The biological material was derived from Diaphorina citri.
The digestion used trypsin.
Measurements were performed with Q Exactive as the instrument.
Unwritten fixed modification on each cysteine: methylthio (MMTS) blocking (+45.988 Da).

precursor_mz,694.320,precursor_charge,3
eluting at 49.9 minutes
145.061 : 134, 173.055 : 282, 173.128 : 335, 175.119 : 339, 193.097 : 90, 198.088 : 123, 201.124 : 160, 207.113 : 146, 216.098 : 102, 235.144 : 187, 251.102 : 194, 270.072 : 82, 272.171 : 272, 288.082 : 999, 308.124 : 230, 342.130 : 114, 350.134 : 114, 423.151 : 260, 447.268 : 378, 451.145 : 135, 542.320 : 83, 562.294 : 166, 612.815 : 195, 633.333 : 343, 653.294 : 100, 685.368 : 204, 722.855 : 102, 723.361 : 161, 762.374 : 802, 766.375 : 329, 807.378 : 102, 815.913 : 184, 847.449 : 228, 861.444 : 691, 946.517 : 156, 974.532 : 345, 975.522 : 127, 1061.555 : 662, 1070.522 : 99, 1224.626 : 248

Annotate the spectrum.
145.061: a2, 173.055: b2, 173.128: SL-CO internal, 175.119: y1, 201.124: SL internal, 251.102: YS internal, 270.072: b3-H2O, 288.082: b3, 308.124: SGY internal, 423.151: a4, 447.268: y4, 451.145: b4, 562.294: y5, 612.815: y11++, 633.333: y6, 722.855: y13++, 723.361: y13++ iso1, 762.374: y7, 766.375: y14++, 815.913: y15++, 861.444: y8, 974.532: y9, 1061.555: y10, 1224.626: y11

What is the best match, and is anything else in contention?
DGDYVSGYYSLVEADGSKR (99%)

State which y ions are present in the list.
y1, y4, y5, y6, y7, y8, y9, y10, y11, y13, y14 and y15.

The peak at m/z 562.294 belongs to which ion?
That's y5 at m/z 562.294, in other words the last 5 residues (DGSKR), charge 1+.

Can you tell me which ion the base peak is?
That's b3 at m/z 288.082, in other words the first 3 residues (DGD), charge 1+.